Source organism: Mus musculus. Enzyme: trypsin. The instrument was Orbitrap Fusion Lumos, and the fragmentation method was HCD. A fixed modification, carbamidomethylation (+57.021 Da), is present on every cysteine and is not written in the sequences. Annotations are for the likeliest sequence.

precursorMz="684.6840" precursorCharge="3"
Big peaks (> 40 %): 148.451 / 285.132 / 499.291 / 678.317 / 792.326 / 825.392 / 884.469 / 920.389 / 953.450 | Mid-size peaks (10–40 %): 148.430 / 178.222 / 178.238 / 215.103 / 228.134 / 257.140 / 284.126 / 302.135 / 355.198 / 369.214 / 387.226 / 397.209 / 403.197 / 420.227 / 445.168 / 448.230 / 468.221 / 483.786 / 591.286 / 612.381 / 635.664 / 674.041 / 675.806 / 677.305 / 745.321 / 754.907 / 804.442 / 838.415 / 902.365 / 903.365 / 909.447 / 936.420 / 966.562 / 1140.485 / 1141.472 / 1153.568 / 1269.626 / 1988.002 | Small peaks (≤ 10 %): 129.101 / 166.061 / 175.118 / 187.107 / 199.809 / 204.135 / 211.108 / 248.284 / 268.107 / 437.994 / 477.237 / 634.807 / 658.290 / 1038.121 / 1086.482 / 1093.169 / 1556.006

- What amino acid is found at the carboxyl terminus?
  Residue: lysine (K).

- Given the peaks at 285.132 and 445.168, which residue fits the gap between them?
  The difference is 160.036, which corresponds to cysteine (C) with carbamidomethylation, residue mass 160.031.

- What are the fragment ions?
  - y2 +GK, 204.135
- y5 +PPT, 499.291
- y6 +I, 612.381
- y9 +PEK, 966.562
- y9^2, 483.786
- y15^2, 754.907
- y16^2 +V, 804.442
- y17^2 +C, 884.469
- y18^3 +H, 635.664
- b2 +FH, 285.132
- b3 +C, 445.168
- b7, 745.321
- b10 +VQN, 1086.482
- y1-H2O, 129.101
- y2-NH3, 187.107
- a2, 257.140
- internal PEK, 355.198

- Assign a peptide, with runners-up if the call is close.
  FHCVGGSVQNPEKIPPTGK
Posterior probability: 0.99
Also possible: -